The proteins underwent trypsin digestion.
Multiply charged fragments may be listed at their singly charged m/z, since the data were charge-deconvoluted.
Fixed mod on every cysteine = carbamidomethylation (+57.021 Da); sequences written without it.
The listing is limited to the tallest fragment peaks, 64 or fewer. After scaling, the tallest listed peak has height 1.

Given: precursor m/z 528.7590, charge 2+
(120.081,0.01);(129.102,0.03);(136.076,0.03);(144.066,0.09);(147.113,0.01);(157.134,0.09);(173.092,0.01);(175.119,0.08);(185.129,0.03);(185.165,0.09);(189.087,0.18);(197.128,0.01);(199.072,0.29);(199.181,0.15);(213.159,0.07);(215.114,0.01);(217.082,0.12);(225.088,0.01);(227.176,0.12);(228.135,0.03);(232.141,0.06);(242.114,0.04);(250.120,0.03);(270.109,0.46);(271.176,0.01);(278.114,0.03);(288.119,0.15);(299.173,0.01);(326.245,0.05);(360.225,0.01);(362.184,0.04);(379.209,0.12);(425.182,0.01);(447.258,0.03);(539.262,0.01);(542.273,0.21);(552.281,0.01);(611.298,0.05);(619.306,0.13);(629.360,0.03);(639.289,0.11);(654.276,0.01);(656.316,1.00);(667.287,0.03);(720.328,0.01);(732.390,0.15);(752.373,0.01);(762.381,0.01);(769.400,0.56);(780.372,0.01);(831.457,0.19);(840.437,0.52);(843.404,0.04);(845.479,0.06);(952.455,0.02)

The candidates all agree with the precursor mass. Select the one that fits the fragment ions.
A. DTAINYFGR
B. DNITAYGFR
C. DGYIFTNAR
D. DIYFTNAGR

Which one? A, DTAINYFGR.

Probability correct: 99%
Peak assignments:
175.12	y1+
232.14	y2+
379.21	y3+
542.27	y4+
656.32	y5+
769.40	y6+
840.44	y7+
217.08	b2+
288.12	b3+
215.11	y2-NH3+
362.18	y3-NH3+
639.29	y5-NH3+
752.37	y6-NH3+
199.07	b2-H2O+
270.11	b3-H2O+
189.09	a2+
157.13	int. AI-CO
173.09	int. TA
185.13	int. AI
228.14	int. IN
250.12	int. NY-CO
278.11	int. NY
299.17	int. AIN
425.18	int. NYF
120.08	imm F
136.08	imm Y